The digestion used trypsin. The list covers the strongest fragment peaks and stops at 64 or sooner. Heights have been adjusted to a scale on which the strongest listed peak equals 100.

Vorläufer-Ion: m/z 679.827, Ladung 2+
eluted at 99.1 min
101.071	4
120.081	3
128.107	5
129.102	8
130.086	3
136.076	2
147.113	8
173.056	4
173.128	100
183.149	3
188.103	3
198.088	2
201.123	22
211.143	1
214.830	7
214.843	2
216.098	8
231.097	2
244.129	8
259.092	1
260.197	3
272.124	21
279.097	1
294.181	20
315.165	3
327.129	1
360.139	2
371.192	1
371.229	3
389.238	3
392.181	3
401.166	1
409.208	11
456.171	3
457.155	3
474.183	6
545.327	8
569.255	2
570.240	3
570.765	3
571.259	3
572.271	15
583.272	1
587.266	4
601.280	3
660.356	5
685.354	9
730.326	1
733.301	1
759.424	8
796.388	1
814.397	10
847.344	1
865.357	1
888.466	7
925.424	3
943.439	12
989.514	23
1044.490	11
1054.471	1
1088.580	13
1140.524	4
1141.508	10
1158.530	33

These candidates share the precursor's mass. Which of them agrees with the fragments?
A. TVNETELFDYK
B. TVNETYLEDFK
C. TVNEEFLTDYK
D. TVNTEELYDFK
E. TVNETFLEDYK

Answer: D
Ion matches (b and y): 8 for A, 8 for B, 5 for C, 11 for D and 6 for E.

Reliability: 0.99
Ion assignments: a2 (173.128), y9 (1158.530), b2 (201.123), y2 (294.181), y4 (572.271), y7 (943.439), y8 (1044.490), y3 (409.208), y9-NH3 (1141.508), y6 (814.397), y5 (685.354), y1-H2O (129.102), internal-NT (216.098), y1 (147.113), internal-NTEE (474.183), y9-H2O (1140.524), internal-NT-CO (188.103), y7-H2O (925.424), immonium F (120.081), y9-NH3^2 (571.259), y3-NH3 (392.181), y9-H2O^2 (570.765), b3 (315.165), y1-NH3 (130.086), internal-TEE (360.139), internal-TE (231.097), immonium Y (136.076), internal-NT-H2O (198.088), y6-H2O (796.388), internal-YD (279.097), internal-EE (259.092)